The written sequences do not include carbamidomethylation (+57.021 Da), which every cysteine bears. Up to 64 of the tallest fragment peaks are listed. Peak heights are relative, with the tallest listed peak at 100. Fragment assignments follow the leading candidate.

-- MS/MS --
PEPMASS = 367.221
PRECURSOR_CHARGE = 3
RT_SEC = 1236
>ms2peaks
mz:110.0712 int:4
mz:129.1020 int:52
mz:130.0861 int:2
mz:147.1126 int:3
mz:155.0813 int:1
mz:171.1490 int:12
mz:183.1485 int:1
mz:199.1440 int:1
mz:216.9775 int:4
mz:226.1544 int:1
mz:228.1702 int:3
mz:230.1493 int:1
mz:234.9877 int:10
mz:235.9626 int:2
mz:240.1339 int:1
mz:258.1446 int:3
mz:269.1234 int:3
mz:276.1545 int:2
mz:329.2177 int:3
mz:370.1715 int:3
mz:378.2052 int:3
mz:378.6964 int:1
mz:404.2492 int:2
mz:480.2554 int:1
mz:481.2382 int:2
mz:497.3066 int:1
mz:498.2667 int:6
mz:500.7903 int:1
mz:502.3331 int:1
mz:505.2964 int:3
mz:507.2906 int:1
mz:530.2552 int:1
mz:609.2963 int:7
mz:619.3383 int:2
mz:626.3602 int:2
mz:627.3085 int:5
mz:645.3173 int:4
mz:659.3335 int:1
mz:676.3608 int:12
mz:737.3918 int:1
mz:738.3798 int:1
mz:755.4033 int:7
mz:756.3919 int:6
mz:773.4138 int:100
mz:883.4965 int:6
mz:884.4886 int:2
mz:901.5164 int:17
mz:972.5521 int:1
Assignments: y_1 +K (147.1126), y_2 +E (276.1545), y_3 +K (404.2492), y_4 +T (505.2964), y_5 +N (619.3383), y_6 +G (676.3608), y_7 +P (773.4138), y_8 +K (901.5164), y_9²⁺ +V (500.7903), b_2 +VV (199.1440), y_1-H2O (129.1020), y_1-NH3 (130.0861), y_2-H2O (258.1446), y_6-NH3 (659.3335), y_7-H2O (755.4033), y_7-NH3 (756.3919), y_7-H2O²⁺ (378.2052), y_7-NH3²⁺ (378.6964), y_8-H2O (883.4965), y_8-NH3 (884.4886), a_2 (171.1490), internal-PG (155.0813), internal-KP (226.1544), internal-VK (228.1702), internal-TK (230.1493), internal-PGN (269.1234), internal-PGNT (370.1715), internal-PGNTK (498.2667), internal-PGNTKE (627.3085)
Proposed peptide: VVKPGNTKEK
Estimated confidence: 99%
Theoretical neutral mass: 1098.6397 Da
Backbone bonds with an ion: 9 of 9
Order not shown by the fragments: none

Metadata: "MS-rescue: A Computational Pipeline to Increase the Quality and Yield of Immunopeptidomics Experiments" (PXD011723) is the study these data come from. The biological source of the sample is Homo sapiens. Recorded for this sample: strain: Jurkat; material: cells; health: T-cell acute lymphoblastic leukemia; treatment: lysis with sodium deoxycholate; dose: 0.25% (w/v); extract: HLA class I immunoprecipitation (W6/32); fraction: pooled odd fractions. Keep in mind that nobody digested this sample with a protease before measuring it. Spectra were acquired on Orbitrap Fusion Lumos.